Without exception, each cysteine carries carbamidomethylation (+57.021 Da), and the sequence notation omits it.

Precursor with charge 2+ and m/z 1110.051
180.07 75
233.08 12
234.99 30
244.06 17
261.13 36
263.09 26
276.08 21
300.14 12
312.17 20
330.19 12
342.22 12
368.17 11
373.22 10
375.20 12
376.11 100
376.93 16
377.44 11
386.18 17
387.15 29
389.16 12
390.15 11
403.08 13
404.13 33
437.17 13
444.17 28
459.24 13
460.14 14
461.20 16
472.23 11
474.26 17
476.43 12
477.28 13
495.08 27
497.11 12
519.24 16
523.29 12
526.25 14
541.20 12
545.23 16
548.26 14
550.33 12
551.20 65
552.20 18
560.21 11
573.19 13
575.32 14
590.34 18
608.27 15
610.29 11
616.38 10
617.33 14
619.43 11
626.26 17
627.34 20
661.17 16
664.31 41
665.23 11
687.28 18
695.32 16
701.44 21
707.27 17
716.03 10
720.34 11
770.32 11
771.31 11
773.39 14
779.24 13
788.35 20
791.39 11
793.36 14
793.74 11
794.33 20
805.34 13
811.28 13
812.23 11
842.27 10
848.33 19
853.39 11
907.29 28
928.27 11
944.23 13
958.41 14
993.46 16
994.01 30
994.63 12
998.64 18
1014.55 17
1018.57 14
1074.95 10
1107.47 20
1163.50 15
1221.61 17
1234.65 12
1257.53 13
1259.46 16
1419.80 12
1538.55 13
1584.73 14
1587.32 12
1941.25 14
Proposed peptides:
1. LM[+15.9949]DFLDTFLNSLELFQEK: 99%
Monoisotopic mass: 2218.0868 Da
Protein's organism: Trichodesmium erythraeum
Marked peaks: 276.08: y2 | 404.13: y3 | 551.20: y4 | 664.31: y5 | 793.36: y6 | 993.46: y8 | 1107.47: y9 | 261.13: b2 | 376.11: b3 | 523.29: b4 | 386.18: y3-H2O | 387.15: y3-NH3 | 233.08: a2 | 495.08: a4 | 608.27: a5 | 376.93: b3 M+1 | 552.20: y4 M+1 | 665.23: y5 M+1

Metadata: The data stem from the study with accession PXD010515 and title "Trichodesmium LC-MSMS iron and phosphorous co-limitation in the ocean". The sample analysed here came from Trichodesmium erythraeum IMS101. Sample conditions: strain: IMS101. Digestion was done with trypsin. The instrument was Orbitrap Fusion. Low-resolution MS/MS; allow 0.5 m/z on fragment masses.